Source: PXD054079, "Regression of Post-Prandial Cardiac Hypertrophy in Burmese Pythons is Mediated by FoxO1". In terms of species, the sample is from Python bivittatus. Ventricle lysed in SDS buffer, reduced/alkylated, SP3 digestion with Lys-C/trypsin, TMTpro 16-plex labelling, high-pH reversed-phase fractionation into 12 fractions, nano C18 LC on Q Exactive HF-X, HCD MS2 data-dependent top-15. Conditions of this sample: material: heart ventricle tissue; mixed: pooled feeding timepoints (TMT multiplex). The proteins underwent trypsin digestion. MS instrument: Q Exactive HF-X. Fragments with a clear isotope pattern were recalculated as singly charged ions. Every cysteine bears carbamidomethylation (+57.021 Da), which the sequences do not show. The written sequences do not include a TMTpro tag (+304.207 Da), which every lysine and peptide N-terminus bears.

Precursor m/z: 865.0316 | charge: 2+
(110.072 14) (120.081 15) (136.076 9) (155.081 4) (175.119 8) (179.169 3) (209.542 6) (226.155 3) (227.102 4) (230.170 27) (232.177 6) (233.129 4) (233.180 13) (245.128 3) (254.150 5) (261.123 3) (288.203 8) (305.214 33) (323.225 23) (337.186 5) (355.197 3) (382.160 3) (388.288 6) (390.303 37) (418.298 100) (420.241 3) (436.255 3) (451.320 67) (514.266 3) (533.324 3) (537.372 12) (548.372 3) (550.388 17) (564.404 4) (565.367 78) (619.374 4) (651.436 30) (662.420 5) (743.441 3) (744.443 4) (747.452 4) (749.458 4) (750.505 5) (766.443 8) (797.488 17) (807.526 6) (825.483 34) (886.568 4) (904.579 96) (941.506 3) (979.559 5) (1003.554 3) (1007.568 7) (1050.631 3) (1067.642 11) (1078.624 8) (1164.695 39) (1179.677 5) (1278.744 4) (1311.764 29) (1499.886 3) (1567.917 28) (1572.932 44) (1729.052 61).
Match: IFPYPGVTVK
Certainty: near certain
Could also be: none in contention
Elemental formula: C72[13C]14H135N13[15N]4O19 | Theoretical neutral mass: 1728.0471 Da | Precursor error: +0.9 ppm | Matched intensity: 74% | Bonds covered: 9 of 9 | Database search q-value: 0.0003 | Protein match: Glycogen debranching enzyme (AGL, A0A9F2NVA4) | Measured neutral mass: 1728.049 Da
Fragment annotation: 418.298 -> b1, 904.579 -> y6, 565.367 -> b2, 451.320 -> y1, 1729.052 -> parent, 1164.695 -> y8, 390.303 -> a1, 825.483 -> b4, 305.214 -> whole tag, 651.436 -> y3, 1311.764 -> y9, 797.488 -> a4, 550.388 -> y2, 120.081 -> imm. F, 537.372 -> a2, 1067.642 -> y7, 136.076 -> imm. Y, 1078.624 -> b7, 807.526 -> y5, 254.150 -> internal-PGV, 750.505 -> y4, 979.559 -> b6, 1179.677 -> b8, 662.420 -> b3, 1278.744 -> b9, 155.081 -> internal-PG, 886.568 -> y6-H2O, 233.129 -> internal-PY-CO, 355.197 -> internal-PGVT, 261.123 -> internal-PY, 514.266 -> internal-PYPGV, 245.128 -> internal-FP, 1050.631 -> a7